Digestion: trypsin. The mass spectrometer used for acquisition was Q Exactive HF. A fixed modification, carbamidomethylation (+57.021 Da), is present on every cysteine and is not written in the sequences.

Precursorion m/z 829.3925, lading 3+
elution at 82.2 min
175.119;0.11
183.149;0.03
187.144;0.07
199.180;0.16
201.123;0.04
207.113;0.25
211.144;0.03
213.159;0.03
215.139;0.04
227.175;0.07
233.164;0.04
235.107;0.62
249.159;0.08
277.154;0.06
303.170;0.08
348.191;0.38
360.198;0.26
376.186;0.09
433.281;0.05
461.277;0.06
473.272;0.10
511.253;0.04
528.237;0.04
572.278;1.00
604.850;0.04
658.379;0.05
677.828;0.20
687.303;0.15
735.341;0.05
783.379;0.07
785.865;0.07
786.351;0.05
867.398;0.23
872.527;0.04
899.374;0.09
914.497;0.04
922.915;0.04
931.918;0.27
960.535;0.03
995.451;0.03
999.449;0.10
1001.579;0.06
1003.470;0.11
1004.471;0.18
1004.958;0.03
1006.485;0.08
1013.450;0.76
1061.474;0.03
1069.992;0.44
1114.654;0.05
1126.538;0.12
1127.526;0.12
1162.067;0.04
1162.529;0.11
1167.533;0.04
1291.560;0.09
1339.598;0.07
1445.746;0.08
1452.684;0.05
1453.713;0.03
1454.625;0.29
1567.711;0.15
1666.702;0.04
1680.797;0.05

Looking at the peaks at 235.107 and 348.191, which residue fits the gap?
The residue mass of leucine or isoleucine (L/I) is 113.084, which matches the gap of 113.084.

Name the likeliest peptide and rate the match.
YAIIYEYTDWLRPDDPDANR (prob. 99%)

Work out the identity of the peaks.
y1 (175.12), internal II-CO (199.18), a2 (207.11), internal II (227.18), b2 (235.11), internal IY-CO (249.16), internal IY (277.15), b3 (348.19), y3 (360.20), a4 (433.28), b4 (461.28), y5 (572.28), y11^2 (677.83), y6 (687.30), y12^2 (735.34), y13^2 (785.87), y14^2 (867.40), y15-H2O^2 (922.92), y15^2 (931.92), y16^2 (1013.45), y17-NH3^2 (1061.47), y17^2 (1069.99), y18^2 (1126.54)

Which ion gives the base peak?
That peak, m/z 572.278, is y5: the last 5 residues (PDANR), charge 1+.

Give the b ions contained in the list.
b2, b3 and b4.

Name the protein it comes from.
Acetylcholinesterase (A0A7M7LV41), residues 499 to 518.

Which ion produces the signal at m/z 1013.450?
m/z 1013.450 is assigned as y16^2, that is, the last 16 residues (YEYTDWLRPDDPDANR), charge 2+.